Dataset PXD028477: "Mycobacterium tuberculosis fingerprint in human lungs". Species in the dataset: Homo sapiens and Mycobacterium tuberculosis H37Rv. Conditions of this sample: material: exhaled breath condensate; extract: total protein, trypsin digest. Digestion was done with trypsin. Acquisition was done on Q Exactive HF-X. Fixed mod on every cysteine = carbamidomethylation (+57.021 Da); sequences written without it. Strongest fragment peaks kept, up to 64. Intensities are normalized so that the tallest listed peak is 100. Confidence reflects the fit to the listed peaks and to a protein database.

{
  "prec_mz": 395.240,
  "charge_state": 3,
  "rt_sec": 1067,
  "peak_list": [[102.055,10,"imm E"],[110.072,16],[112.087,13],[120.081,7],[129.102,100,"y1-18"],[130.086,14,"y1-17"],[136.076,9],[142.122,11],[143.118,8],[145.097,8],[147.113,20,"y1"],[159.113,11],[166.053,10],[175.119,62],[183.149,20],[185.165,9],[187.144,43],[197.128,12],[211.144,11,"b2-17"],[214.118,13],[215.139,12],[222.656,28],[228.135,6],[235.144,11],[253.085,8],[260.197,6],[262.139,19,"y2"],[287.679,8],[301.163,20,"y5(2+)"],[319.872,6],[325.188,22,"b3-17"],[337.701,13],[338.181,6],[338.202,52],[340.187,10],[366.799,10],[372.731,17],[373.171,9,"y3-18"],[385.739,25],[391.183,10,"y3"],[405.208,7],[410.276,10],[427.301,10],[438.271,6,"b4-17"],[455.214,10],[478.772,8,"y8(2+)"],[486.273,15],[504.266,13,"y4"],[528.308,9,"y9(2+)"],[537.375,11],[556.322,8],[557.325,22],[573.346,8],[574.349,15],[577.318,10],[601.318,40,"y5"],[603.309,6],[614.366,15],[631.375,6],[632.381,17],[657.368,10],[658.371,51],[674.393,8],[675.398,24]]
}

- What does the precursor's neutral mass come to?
  First m/z − 1.00728, then × 3: 1182.698 Da.

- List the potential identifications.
  1) KVNIKPLEDK - firm

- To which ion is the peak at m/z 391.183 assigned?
  Ion: y3. m/z: 391.183. Corresponds to the last 3 residues (EDK), charge 1+.

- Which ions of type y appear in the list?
  y1, y2, y3, y4, y5, y8 and y9.